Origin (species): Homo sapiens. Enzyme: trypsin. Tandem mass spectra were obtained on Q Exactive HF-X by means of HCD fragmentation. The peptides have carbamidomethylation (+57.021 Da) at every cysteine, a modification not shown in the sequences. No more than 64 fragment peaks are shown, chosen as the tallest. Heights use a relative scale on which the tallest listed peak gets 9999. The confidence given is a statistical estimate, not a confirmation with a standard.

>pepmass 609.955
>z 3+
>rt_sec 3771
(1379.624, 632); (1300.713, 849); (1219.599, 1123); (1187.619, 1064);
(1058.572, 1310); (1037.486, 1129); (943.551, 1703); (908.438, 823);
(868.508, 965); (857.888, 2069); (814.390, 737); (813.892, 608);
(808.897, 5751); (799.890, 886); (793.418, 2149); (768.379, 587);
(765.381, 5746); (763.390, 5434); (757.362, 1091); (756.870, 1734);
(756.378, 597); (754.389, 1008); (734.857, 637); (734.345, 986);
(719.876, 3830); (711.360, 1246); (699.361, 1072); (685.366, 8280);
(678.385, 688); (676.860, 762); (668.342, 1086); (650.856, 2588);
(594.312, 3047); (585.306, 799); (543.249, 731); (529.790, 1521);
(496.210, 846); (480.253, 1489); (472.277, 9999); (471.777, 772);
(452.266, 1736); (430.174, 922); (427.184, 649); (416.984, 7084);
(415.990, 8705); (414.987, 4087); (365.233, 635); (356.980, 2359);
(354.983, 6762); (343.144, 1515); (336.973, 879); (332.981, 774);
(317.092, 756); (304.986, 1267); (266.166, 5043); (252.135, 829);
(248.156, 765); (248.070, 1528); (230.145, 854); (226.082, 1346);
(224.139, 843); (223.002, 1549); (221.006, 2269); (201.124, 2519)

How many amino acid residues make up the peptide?
Residue count: 15.

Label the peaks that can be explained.
ion	m/z
y2 +DK(+4)	266.17
y3 +V	365.23
y4 +S	452.27
y6 +SE	668.34
y8 +LR(+6)	943.55
y8 2+	472.28
y9 +D	1058.57
y9 2+	529.79
y10 +E	1187.62
y10 2+	594.31
y11 +L	1300.71
y11 2+	650.86
y13 3+ +CS(ph)	543.25
y14 2+ +S	857.89
b2 +LS	201.12
y2-H2O	248.16
y10-H2O 2+	585.31
y12-H3PO4 2+	685.37
y13-H3PO4 2+	765.38
y14-H3PO4 2+	808.90
b3-H2O	343.14
b4-H3PO4	430.17
int SC	248.07

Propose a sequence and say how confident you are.
LSCS(ph)LEDLR(+6)SESVDK(+4) (high)